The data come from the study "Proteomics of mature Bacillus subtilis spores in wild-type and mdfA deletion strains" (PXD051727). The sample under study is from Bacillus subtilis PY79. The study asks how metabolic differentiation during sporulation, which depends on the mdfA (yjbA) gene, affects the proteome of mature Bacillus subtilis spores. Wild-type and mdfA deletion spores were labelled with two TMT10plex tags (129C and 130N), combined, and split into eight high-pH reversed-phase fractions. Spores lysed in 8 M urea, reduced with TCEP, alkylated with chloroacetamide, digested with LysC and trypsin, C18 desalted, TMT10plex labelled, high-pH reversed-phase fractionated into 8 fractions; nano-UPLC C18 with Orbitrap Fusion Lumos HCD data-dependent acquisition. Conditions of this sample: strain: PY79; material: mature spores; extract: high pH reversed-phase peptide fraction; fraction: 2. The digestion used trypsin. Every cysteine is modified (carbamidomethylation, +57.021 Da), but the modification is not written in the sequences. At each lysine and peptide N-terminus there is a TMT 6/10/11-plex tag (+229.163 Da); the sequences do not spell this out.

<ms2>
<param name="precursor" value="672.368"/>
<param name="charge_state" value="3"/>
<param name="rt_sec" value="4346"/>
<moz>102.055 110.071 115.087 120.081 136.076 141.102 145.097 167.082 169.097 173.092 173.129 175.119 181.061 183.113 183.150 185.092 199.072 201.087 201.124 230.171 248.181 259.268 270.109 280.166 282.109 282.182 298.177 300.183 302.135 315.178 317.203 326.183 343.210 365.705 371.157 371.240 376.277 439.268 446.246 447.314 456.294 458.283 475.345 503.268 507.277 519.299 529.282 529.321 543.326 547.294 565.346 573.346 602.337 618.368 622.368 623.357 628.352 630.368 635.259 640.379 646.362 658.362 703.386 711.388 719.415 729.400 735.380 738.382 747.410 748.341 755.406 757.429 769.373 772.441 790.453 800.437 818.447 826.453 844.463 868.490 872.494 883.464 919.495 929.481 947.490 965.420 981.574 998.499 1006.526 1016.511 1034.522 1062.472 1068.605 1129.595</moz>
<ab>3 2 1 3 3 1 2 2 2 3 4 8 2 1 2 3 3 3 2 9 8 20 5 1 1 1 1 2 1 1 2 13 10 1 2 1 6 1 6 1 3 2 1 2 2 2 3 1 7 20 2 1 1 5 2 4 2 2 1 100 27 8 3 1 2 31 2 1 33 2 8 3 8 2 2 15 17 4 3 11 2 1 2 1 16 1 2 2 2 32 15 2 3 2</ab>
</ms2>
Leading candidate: SETVTAESILDPSLPAR (confidence 0.50) or SETVTAESLLDPSLPAR (confidence 0.50)
Measured neutral mass: 2014.082 Da
Explained peaks under the best match:
E immonium: 102.06
internal-PA-CO: 141.10
internal-TA-CO: 145.10
internal-PS-H2O: 167.08
internal-PA: 169.10
internal-TA: 173.09
internal-TV-CO: 173.13
y1: 175.12
internal-TV-H2O: 183.11
internal-PS: 185.09
internal-AE: 201.09
internal-TV: 201.12
tag ion: 230.17
internal-PSL-H2O: 280.17
internal-LPA: 282.18
internal-PSL: 298.18
internal-TAE: 302.14
b1: 317.20
y3-NH3: 326.18
y3: 343.21
y4-NH3: 439.27
b2: 446.25
y4: 456.29
a3: 519.30
b3-H2O: 529.28
y5: 543.33
b3: 547.29
a4: 618.37
y6-H2O: 622.37
y6-NH3: 623.36
b4-H2O: 628.35
y6: 640.38
b4: 646.36
a5: 719.42
b5-H2O: 729.40
y7-NH3: 738.38
b5: 747.41
y7: 755.41
a6: 790.45
b6-H2O: 800.44
b6: 818.45
y8: 868.49
a7: 919.50
b7-H2O: 929.48
b7: 947.49
y9: 981.57
a8: 1006.53
b8-H2O: 1016.51
b8: 1034.52
y10: 1068.61
b9-H2O: 1129.60